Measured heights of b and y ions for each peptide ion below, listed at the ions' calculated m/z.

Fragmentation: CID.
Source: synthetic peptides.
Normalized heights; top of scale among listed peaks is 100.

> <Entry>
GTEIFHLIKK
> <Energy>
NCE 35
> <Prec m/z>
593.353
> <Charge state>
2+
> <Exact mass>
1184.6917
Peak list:
275.208 [21] <y2>
288.119 [24] <b3>
343.169 [1] <b6++>
388.292 [15] <y3>
393.255 [2] <y6++>
401.203 [10] <b4>
449.797 [24] <y7++>
456.253 [1] <b8++>
501.376 [23] <y4>
514.319 [36] <y8++>
520.300 [13] <b9++>
548.271 [6] <b5>
564.842 [14] <y9++>
638.435 [60] <y5>
685.330 [19] <b6>
785.503 [95] <y6>
798.414 [45] <b7>
898.587 [33] <y7>
911.499 [100] <b8>
1027.630 [11] <y8>
1039.594 [46] <b9>
END

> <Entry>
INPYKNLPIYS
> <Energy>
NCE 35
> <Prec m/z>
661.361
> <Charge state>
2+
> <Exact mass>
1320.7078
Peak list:
228.134 [8] <b2>
269.113 [9] <y2>
325.187 [1] <b3>
382.197 [1] <y3>
422.240 [1] <b7++>
470.766 [2] <b8++>
479.250 [18] <y4>
488.250 [2] <b4>
499.271 [1] <y8++>
527.308 [4] <b9++>
547.798 [100] <y9++>
592.334 [2] <y5>
604.819 [4] <y10++>
608.840 [25] <b10++>
616.345 [4] <b5>
706.377 [1] <y6>
730.388 [2] <b6>
834.472 [2] <y7>
843.472 [22] <b7>
940.525 [1] <b8>
997.535 [1] <y8>
1053.609 [24] <b9>
1094.588 [39] <y9>
1208.631 [1] <y10>
1216.672 [1] <b10>
END

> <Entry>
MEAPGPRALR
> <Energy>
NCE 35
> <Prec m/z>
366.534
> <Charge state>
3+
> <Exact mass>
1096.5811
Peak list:
175.119 [1] <y1>
180.124 [1] <y3++>
258.174 [1] <y4++>
261.090 [24] <b2>
288.203 [1] <y2>
306.701 [1] <y5++>
332.127 [7] <b3>
335.211 [2] <y6++>
359.240 [1] <y3>
370.181 [1] <b7++>
383.738 [34] <y7++>
419.256 [100] <y8++>
462.242 [1] <b9++>
483.778 [95] <y9++>
486.202 [1] <b5>
515.341 [1] <y4>
669.415 [1] <y6>
739.356 [1] <b7>
766.468 [1] <y7>
810.393 [1] <b8>
END

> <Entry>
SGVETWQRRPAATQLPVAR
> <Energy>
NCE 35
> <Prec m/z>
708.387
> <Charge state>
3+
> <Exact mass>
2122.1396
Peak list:
221.642 [1] <y4++>
244.129 [6] <b3>
246.156 [2] <y2>
278.184 [2] <y5++>
342.214 [5] <y6++>
345.224 [5] <y3>
373.172 [5] <b4>
392.737 [3] <y7++>
428.256 [5] <y8++>
442.277 [21] <y4>
474.219 [5] <b5>
512.301 [8] <y10++>
550.783 [52] <b9++>
555.361 [15] <y5>
590.352 [30] <y11++>
599.310 [11] <b10++>
660.299 [21] <b6>
668.402 [37] <y12++>
670.347 [31] <b12++>
720.871 [7] <b13++>
732.431 [9] <y13++>
784.468 [48] <y7>
784.900 [48] <b14++>
788.357 [12] <b7>
825.471 [8] <y14++>
841.442 [78] <b15++>
855.505 [27] <y8>
926.542 [18] <y9>
939.503 [78] <b17++>
940.516 [19] <y16++>
944.458 [21] <b8>
975.021 [100] <b18++>
1018.561 [3] <y18++>
1023.595 [63] <y10>
1100.560 [5] <b9>
1179.696 [1] <y11>
1197.612 [1] <b10>
1268.649 [3] <b11>
1335.797 [1] <y12>
1339.687 [1] <b12>
1681.877 [1] <b15>
1750.982 [1] <y15>
END

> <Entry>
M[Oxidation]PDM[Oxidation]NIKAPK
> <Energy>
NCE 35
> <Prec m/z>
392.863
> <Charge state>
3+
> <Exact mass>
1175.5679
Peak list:
147.113 [4] <y1>
158.105 [1] <y3++>
222.152 [10] <y4++>
244.166 [6] <y2>
245.095 [5] <b2>
278.694 [6] <y5++>
315.203 [22] <y3>
360.122 [19] <b3>
409.234 [40] <y7++>
431.694 [2] <b7++>
443.298 [9] <y4>
466.747 [41] <y8++>
467.212 [32] <b8++>
507.158 [10] <b4>
515.273 [100] <y9++>
515.738 [90] <b9++>
556.382 [1] <y5>
621.201 [5] <b5>
670.425 [1] <y6>
734.285 [2] <b6>
817.460 [1] <y7>
862.380 [1] <b7>
933.417 [1] <b8>
END

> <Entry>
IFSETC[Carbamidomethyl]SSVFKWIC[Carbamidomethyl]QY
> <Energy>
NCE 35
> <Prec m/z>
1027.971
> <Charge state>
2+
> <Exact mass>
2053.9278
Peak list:
310.140 [3] <y2>
348.192 [1] <b3>
470.170 [41] <y3>
477.234 [2] <b4>
572.286 [1] <y8++>
578.282 [2] <b5>
583.254 [8] <y4>
615.802 [1] <y9++>
659.318 [1] <y10++>
736.848 [5] <b12++>
738.313 [3] <b6>
739.334 [3] <y11++>
769.334 [20] <y5>
793.390 [7] <b13++>
825.345 [5] <b7>
854.379 [5] <y13++>
873.405 [12] <b14++>
897.429 [53] <y6>
912.377 [7] <b8>
937.434 [43] <b15++>
971.429 [8] <y15++>
1011.445 [18] <b9>
1044.497 [41] <y7>
1143.566 [12] <y8>
1158.514 [14] <b10>
1230.598 [11] <y9>
1286.609 [19] <b11>
1317.630 [13] <y10>
1472.688 [27] <b12>
1477.660 [8] <y11>
1578.708 [6] <y12>
1585.772 [100] <b13>
1707.750 [2] <y13>
1745.803 [26] <b14>
1794.783 [2] <y14>
1941.851 [1] <y15>
END

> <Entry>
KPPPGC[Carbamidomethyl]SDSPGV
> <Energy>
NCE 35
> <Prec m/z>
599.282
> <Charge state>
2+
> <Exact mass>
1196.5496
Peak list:
175.108 [1] <y2>
226.155 [20] <b2>
272.160 [42] <y3>
319.160 [1] <b6++>
323.208 [1] <b3>
359.193 [7] <y4>
420.189 [1] <b8++>
420.261 [1] <b4>
463.705 [1] <b9++>
474.219 [1] <y5>
477.282 [3] <b5>
512.232 [7] <b10++>
540.743 [11] <b11++>
561.251 [3] <y6>
637.313 [3] <b6>
721.282 [1] <y7>
724.345 [3] <b7>
778.304 [2] <y8>
839.372 [14] <b8>
875.356 [5] <y9>
926.404 [100] <b9>
972.409 [56] <y10>
1023.456 [1] <b10>
1069.462 [1] <y11>
1080.478 [3] <b11>
END

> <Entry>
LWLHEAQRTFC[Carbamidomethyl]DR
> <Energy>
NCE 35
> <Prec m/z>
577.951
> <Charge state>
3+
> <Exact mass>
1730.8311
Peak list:
175.119 [4] <y1>
290.146 [1] <y2>
299.126 [2] <y4++>
300.171 [17] <b2>
340.182 [1] <b5++>
349.650 [1] <y5++>
413.255 [4] <b3>
427.701 [2] <y6++>
450.177 [2] <y3>
491.730 [4] <y7++>
517.780 [2] <b8++>
527.248 [9] <y8++>
550.314 [12] <b4>
591.770 [18] <y9++>
597.245 [1] <y4>
660.299 [58] <y10++>
679.356 [3] <b5>
698.293 [2] <y5>
716.841 [100] <y11++>
721.854 [1] <b11++>
750.393 [1] <b6>
779.367 [13] <b12++>
809.881 [9] <y12++>
854.394 [1] <y6>
878.452 [1] <b7>
982.452 [1] <y7>
1034.553 [1] <b8>
1053.489 [1] <y8>
1135.601 [1] <b9>
END

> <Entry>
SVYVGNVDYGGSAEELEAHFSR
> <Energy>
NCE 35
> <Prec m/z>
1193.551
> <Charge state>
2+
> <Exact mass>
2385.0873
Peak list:
409.219 [6] <y3>
449.239 [2] <b4>
506.261 [2] <b5>
546.278 [29] <y4>
617.315 [60] <y5>
620.304 [5] <b6>
638.302 [5] <y11++>
719.372 [13] <b7>
746.358 [23] <y6>
776.855 [13] <y14++>
834.368 [18] <y15++>
834.399 [18] <b8>
859.442 [32] <y7>
883.903 [15] <y16++>
940.924 [10] <y17++>
969.435 [33] <y18++>
988.485 [34] <y8>
989.445 [3] <b19++>
1062.979 [19] <b20++>
1100.501 [85] <y20++>
1111.505 [19] <b11>
1117.527 [29] <y9>
1150.035 [54] <y21++>
1269.575 [5] <b13>
1275.596 [21] <y11>
1332.618 [28] <y12>
1389.639 [100] <y13>
1398.617 [6] <b14>
1527.660 [4] <b15>
1552.703 [97] <y14>
1640.744 [8] <b16>
1667.730 [74] <y15>
1766.798 [14] <y16>
1769.786 [14] <b17>
1840.824 [5] <b18>
1880.841 [7] <y17>
1937.862 [37] <y18>
1977.882 [9] <b19>
END